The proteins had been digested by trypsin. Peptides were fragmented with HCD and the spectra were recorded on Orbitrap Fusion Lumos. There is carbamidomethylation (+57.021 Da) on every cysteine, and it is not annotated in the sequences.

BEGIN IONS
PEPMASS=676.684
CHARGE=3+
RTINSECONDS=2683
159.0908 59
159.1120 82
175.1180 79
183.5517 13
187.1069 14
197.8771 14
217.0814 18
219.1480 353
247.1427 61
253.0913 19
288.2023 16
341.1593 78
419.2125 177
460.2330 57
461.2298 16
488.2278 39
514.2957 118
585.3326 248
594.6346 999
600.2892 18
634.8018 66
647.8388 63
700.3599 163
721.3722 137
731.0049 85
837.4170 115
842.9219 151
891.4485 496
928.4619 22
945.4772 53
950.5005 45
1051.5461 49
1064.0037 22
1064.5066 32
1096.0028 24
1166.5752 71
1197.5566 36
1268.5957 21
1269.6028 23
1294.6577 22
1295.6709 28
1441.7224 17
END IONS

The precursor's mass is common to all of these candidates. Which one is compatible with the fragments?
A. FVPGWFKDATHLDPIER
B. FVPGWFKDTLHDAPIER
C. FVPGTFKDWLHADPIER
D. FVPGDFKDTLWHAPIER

Option: B; peptide: FVPGWFKDTLHDAPIER. How many b and y ions match? 12 for A, 15 for B, 9 for C and 6 for D.

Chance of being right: 0.99
Fragment matches: 175.12 is y(1), 514.30 is y(4), 585.33 is y(5), 700.36 is y(6), 837.42 is y(7), 419.21 is y(7)^2+, 950.50 is y(8), 1051.55 is y(9), 1166.58 is y(10), 1294.66 is y(11), 647.84 is y(11)^2+, 721.37 is y(12)^2+, 842.92 is y(14)^2+, 891.45 is y(15)^2+, 594.63 is y(15)^3+, 247.14 is b(2), 219.15 is a(2), 217.08 is int DT, 253.09 is int HD, 341.16 is int PGW, 488.23 is int PGWF, 159.09 is imm W, 1295.67 is y(11) iso1